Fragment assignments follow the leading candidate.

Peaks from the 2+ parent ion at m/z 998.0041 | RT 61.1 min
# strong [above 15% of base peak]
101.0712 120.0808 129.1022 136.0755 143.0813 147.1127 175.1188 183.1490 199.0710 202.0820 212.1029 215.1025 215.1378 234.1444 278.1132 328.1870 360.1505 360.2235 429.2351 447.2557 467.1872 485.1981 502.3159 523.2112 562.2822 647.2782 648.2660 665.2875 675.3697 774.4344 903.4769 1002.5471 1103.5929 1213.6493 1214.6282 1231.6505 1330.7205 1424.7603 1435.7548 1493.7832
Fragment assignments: 447.2557 (y4); 1231.6505 (y11); 675.3697 (y6); 1103.5929 (y10); 562.2822 (y5); 1330.7205 (y12); 903.4769 (y8); 1214.6282 (y11-NH3); 774.4344 (y7); 1002.5471 (y9); 665.2875 (b7); 136.0755 (Imm-Y); 648.2660 (b7-NH3); 647.2782 (b7-H2O); 129.1022 (y1-H2O); 101.0712 (Imm-Q); 485.1981 (b6-NH3); 202.0820 (int. SN); 147.1127 (y1); 143.0813 (b2); 328.1870 (int. VEV); 429.2351 (int. TVEV); 1493.7832 (y13); 1213.6493 (y11-H2O); 360.1505 (int. TGSN); 360.2235 (y3); 278.1132 (int. NY)
Top hit: AATGSNYVQTVEVLDSNVK - 0.99
PTMs: none
Chemical formula: C85H139N23O32
Observed mass: 1993.994 Da

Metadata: This one is from Drosophila melanogaster. The peptides come from proteins digested with trypsin. Which instrument and fragmentation? Q Exactive and HCD.